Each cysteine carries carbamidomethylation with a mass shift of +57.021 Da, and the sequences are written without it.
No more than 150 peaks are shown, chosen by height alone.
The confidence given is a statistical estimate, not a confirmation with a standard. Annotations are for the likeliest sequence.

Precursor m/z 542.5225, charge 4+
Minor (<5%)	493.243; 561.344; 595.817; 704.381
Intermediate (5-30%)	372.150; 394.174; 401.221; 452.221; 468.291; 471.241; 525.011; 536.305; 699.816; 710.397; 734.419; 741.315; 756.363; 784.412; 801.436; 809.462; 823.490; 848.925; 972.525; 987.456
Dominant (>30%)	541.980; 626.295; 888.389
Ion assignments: 452.22 -> y3+; 471.24 -> b4+; 626.30 -> y5+; 699.82 -> y12++; 741.32 -> y6+; 756.36 -> y13++; 848.93 -> y15++; 888.39 -> y7+; 987.46 -> y8+
Likeliest peptide: AHYVGKLEN[Ammonia-loss]GKVFDSSYNR
Match probability: 0.35
Neutral mass: 2166.061 Da

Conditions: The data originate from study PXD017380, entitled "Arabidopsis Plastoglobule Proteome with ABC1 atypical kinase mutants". This sample is of Arabidopsis thaliana origin. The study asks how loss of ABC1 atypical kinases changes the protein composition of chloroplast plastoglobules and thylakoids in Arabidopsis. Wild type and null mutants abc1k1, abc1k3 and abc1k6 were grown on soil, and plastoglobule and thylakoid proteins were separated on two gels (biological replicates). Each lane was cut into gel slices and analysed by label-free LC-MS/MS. Sample details: strain: Col-0; time: 2.5 weeks growth; medium: soil, 16 hour photoperiod. The sample was digested using trypsin. These spectra were measured on Q Exactive.